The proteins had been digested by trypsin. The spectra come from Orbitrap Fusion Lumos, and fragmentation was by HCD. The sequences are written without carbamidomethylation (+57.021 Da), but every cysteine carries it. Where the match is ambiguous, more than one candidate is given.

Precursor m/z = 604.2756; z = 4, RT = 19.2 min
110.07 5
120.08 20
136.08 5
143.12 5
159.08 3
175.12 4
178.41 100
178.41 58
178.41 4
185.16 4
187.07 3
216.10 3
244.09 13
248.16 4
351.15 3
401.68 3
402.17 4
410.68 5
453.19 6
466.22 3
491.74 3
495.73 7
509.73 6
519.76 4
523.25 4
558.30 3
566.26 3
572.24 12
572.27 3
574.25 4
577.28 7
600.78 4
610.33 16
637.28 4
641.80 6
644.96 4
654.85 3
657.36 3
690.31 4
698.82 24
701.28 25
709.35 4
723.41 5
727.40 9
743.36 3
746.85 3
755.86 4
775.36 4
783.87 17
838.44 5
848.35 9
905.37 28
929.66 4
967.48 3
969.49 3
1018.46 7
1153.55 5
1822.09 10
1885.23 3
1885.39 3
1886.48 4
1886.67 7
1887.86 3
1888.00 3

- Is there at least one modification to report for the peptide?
  No modification to report.

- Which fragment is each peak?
  248.16 (y2) | 610.33 (y5) | 723.41 (y6) | 838.44 (y7) | 967.48 (y8) | 519.76 (y9 2+) | 1153.55 (y10) | 577.28 (y10 2+) | 641.80 (y11 2+) | 698.82 (y12 2+) | 466.22 (y12 3+) | 783.87 (y14 2+) | 572.24 (b5) | 701.28 (b6) | 351.15 (b6 2+) | 848.35 (b7) | 905.37 (b8) | 453.19 (b8 2+) | 1018.46 (b9) | 509.73 (b9 2+) | 690.31 (y12-NH3 2+) | 746.85 (y13-NH3 2+) | 775.36 (y14-NH3 2+) | 159.08 (int. DA-CO) | 187.07 (int. DA) | 216.10 (int. NE-CO) | 244.09 (int. NE) | 110.07 (H immonium) | 120.08 (F immonium)

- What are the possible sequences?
  GRNEDEFGLNEDAEDLPHQTK, confident

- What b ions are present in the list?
  b5, b6, b7, b8 and b9.

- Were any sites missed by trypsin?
  Number missed: 1, directly after R2.

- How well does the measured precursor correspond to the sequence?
  The theoretical m/z is 604.2768, which gives an error of -2.0 ppm.